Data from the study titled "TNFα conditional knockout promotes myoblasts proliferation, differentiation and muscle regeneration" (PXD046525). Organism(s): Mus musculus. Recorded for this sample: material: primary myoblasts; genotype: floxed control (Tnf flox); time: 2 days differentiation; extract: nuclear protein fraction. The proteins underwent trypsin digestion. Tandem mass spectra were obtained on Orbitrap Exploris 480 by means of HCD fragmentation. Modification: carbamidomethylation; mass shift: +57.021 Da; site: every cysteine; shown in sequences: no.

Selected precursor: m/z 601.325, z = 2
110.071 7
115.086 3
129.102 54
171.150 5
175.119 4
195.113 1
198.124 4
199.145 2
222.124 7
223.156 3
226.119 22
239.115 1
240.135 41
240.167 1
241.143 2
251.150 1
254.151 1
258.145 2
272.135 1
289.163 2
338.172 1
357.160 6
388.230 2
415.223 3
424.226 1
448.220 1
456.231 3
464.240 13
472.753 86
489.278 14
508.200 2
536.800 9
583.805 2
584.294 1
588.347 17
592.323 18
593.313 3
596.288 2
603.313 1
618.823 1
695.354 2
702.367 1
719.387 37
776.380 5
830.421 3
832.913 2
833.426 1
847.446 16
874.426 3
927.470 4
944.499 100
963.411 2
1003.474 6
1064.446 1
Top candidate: EKPQMVTVNR 99%
Molecular formula: C50H88N16O16S; Monoisotopic mass: 1200.6285 Da; Share of listed intensity explained: 74%; Source protein: Cell division cycle and apoptosis regulator protein 1 (Ccar1, Q8CH18); Position in protein: 910-919; Species: Mus musculus
Assignments: 175.12 -> y1; 198.12 -> int(PQ-CO); 226.12 -> int(PQ); 240.14 -> b2-H2O; 258.15 -> b2; 272.14 -> y2-NH3; 289.16 -> y2; 338.17 -> b3-NH3; 357.16 -> int(PQM); 388.23 -> y3; 415.22 -> y7-H2O²⁺; 424.23 -> y7²⁺; 456.23 -> int(PQMV); 464.24 -> y8-NH3²⁺; 472.75 -> y8²⁺; 489.28 -> y4; 536.80 -> y9²⁺; 588.35 -> y5; 596.29 -> b5-H2O; 695.35 -> b6-H2O; 702.37 -> y6-NH3; 719.39 -> y6; 830.42 -> y7-NH3; 847.45 -> y7; 927.47 -> y8-NH3; 944.50 -> y8